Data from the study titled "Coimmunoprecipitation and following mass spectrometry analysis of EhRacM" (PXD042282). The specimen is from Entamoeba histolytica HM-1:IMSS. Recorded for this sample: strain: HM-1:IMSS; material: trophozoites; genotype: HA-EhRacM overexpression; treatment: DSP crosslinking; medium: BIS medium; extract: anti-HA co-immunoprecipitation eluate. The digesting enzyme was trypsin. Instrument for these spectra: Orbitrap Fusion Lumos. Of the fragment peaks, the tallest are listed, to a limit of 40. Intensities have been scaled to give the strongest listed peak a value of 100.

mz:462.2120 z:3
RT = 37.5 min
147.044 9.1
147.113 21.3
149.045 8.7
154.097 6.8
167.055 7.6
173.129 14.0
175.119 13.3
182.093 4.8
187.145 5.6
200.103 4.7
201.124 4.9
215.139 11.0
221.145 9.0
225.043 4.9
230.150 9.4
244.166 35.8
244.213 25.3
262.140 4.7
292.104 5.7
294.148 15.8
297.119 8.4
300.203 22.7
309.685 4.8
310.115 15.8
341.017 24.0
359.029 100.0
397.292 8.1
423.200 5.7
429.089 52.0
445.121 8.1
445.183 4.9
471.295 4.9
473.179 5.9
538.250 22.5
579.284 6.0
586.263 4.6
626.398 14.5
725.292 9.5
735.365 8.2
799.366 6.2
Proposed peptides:
1) YGDHIYNEVM(ox)K	strong, 90%
Mods: oxidation on M10; Chemical formula: C61H89N15O20S; Theoretical neutral mass: 1383.6129 Da; Share of listed intensity explained: 14%; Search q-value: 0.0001; Protein match: Serine/threonine-protein phosphatase (EHI_051020, C4LTX2); Protein positions: 148-158; Neutral mass: 1383.614 Da; Residues whose order the peaks leave open: Y1-H4, Y6-V9
Fragment assignments: 147.11 = y(1), 294.15 = y(2), 230.15 = y(2)-64, 735.37 = y(6)-64, 799.37 = y(6), 473.18 = b(4), 445.18 = a(4), 586.26 = b(5)